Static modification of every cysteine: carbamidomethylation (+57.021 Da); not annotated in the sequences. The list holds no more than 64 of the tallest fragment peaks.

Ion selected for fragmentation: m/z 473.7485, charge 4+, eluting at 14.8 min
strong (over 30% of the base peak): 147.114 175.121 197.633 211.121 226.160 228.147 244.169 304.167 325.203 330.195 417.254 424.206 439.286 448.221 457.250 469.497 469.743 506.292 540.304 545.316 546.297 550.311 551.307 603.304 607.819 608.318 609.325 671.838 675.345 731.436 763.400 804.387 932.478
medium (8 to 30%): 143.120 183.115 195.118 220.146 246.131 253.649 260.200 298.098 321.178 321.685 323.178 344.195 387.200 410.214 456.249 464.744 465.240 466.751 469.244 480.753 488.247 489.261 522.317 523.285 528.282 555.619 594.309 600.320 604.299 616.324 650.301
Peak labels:
y1	175.12
b2-NH3	211.12
b2	228.15
y2	304.17
int PPQ	323.18
b3	325.20
b6^2	344.20
y3	417.25
b7^2	424.21
y10^3	448.22
y7^2	466.75
precursor-H2O^4	469.24
precursor-NH3^4	469.50
precursor-NH3^4+i	469.74
b8^2	480.75
y8^2	523.29
y4-H2O	528.28
y4	546.30
b5	550.31
y13^3	555.62
y9-H2O^2	594.31
b10-H2O^2	600.32
y9^2	603.30
b10^2	609.33
y10^2	671.84
y5	675.35
y6	804.39
y7	932.48
Best match: ARPPQHCLKEEELER
Chance of being right: 99%
Monoisotopic mass: 1890.9370 Da
Precursor error: +14.7 ppm
Bond coverage: 12 of 14
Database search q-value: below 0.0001
Species: Homo sapiens
Observed mass: 1890.965 Da

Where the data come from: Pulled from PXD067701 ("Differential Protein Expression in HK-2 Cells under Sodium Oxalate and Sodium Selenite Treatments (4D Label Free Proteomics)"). In terms of species, the sample is from Homo sapiens. Sample details: strain: HK-2; material: cells; treatment: sodium oxalate. Proteolysis was carried out with trypsin. Fragmentation by HCD; spectra measured on Q Exactive.